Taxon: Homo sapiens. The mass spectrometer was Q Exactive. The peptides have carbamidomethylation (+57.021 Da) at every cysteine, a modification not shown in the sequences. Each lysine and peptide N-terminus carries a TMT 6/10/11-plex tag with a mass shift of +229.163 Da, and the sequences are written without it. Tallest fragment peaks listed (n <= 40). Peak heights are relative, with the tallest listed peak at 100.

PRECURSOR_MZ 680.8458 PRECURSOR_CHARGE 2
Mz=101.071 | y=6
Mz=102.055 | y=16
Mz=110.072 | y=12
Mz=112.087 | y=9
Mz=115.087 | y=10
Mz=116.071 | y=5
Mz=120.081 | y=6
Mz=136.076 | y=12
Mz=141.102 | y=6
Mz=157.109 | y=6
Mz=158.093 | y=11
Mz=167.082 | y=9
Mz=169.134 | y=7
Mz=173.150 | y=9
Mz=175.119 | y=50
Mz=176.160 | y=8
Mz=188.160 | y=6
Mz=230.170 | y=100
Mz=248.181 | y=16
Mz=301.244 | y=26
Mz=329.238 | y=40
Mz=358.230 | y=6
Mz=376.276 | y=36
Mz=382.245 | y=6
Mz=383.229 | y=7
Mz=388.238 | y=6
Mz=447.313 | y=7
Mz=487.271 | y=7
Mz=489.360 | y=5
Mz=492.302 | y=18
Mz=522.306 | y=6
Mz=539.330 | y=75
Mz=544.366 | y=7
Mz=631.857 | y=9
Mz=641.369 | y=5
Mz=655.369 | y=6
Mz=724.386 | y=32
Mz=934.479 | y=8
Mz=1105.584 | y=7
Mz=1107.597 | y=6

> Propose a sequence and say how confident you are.
VYYS(+79.97)PPVAR (0.99)

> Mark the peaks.
112.09 is imm. R-NH3, 136.08 is imm. Y, 157.11 is y1-H2O, 158.09 is y1-NH3, 175.12 is y1, 230.17 is intact tag, 301.24 is a1, 329.24 is b1, 492.30 is b2, 522.31 is y5-NH3, 539.33 is y5, 631.86 is parent-H3PO4++, 655.37 is b3, 724.39 is b4-H3PO4, 934.48 is y8-H3PO4